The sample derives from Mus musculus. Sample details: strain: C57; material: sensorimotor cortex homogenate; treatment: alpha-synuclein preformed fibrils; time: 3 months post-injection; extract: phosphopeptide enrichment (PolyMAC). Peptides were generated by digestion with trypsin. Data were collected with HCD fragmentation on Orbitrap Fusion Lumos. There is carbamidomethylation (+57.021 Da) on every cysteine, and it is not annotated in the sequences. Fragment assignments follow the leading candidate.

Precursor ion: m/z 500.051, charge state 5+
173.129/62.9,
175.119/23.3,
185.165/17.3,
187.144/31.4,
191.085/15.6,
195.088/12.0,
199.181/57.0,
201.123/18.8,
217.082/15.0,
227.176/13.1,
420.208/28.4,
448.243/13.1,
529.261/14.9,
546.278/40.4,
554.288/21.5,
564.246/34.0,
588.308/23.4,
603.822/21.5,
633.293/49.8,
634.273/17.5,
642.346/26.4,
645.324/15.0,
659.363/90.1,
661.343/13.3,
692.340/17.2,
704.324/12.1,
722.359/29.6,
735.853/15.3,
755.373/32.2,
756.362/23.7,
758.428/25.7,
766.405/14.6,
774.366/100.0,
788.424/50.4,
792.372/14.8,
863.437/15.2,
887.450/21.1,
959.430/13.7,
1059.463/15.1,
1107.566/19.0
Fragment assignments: 175.12 y1, 191.09 a2, 546.28 y4, 554.29 y9++, 603.82 y10++, 659.36 y5, 661.34 y11++, 722.36 y20+++, 758.43 y6, 766.41 y13++, 792.37 b16-H2O++, 863.44 y15++, 1107.57 y9
Best hit: MSIASSHGGHPLDVPDHVIAYHR [99%]
Mods: none
Calculated mass: 2495.2128 Da
Explained intensity: 31%
Order taken from the database: M1-I3, A4-G8, G9-H10, P11-L12, P15-H17, A20-H22